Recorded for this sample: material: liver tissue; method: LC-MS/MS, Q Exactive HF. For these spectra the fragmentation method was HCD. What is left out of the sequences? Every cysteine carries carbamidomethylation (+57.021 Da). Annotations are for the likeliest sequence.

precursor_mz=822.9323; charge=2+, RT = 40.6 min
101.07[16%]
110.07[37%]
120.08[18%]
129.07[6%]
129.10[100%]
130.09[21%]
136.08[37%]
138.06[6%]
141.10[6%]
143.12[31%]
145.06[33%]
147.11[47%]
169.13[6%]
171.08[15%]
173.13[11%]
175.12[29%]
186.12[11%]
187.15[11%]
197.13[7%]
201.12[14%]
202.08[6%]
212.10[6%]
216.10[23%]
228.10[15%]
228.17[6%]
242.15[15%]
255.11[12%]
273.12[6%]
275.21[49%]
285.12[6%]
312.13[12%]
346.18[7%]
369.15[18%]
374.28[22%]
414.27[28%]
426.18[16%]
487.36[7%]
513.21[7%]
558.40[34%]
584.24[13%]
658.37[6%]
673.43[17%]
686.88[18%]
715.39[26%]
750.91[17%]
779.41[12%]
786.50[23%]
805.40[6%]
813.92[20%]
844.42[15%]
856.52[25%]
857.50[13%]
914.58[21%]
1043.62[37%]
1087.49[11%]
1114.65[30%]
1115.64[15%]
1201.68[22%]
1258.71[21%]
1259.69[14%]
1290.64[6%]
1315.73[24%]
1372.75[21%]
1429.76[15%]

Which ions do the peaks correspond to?
147.11 [y1] | 275.21 [y2] | 374.28 [y3] | 487.36 [y4] | 558.40 [y5] | 673.43 [y6] | 786.50 [y7] | 914.58 [y8] | 1043.62 [y9] | 1114.65 [y10] | 1201.68 [y11] | 1258.71 [y12] | 1315.73 [y13] | 658.37 [y13++] | 1372.75 [y14] | 686.88 [y14++] | 1429.76 [y15] | 715.39 [y15++] | 750.91 [y16++] | 779.41 [y17++] | 145.06 [b2] | 216.10 [b3] | 273.12 [b4] | 129.10 [y1-H2O] | 130.09 [y1-NH3] | 255.11 [b4-H2O] | 312.13 [b5-H2O] | 369.15 [b6-H2O] | 426.18 [b7-H2O] | 513.21 [b8-H2O] | 584.24 [b9-H2O] | 813.92 [precursor-H2O++] | 129.07 [internal GA] | 202.08 [internal GGS] | 228.17 [internal VK] | 242.15 [internal QL] | 101.07 [Q immonium]

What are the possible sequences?
SGAGGGGSAEQLDALVKK
Match confidence: 0.99